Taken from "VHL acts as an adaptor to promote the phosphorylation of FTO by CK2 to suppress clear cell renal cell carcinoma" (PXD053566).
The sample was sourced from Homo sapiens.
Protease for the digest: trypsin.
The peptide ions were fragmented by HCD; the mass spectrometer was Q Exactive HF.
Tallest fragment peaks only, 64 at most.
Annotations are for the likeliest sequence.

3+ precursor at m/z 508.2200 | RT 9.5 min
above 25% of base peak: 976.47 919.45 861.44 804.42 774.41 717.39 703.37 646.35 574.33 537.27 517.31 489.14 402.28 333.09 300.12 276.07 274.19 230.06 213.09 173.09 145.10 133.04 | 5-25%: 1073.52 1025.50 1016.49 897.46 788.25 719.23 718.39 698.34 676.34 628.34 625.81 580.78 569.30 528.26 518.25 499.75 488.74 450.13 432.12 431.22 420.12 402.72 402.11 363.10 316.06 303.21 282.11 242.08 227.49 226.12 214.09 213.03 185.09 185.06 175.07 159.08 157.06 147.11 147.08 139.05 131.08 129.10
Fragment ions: y9^2 = 537.27, y3 = 402.28, y5 = 646.35, y4 = 517.31, y7 = 804.42, a1 = 133.04, y8 = 976.47, b2 = 276.07, y6 = 717.39, internal SP = 185.09, y1-H2O = 129.10, internal SS-H2O = 157.06, y7^2 = 402.72, y9-H2O^2 = 528.26, y9 = 1073.52, b6 = 719.23, y2 = 303.21, internal SA = 159.08, y10^2 = 580.78, internal SA-CO = 131.08, b3 = 363.10, b4-H2O = 432.12, y5-H2O = 628.34, b4 = 450.13, internal SS = 175.07, internal SS-CO = 147.08, b7-H2O = 788.25, y1 = 147.11, y8^2 = 488.74
Rank 1: C[+57.0215]DSSPD[+57.0215]SAEDVRK
Reliability: 75%
Also possible: C[+57.0215]DSSPDSAE[+57.0215]DVRK [5%]
Too few site-determining ions to place the modification firmly.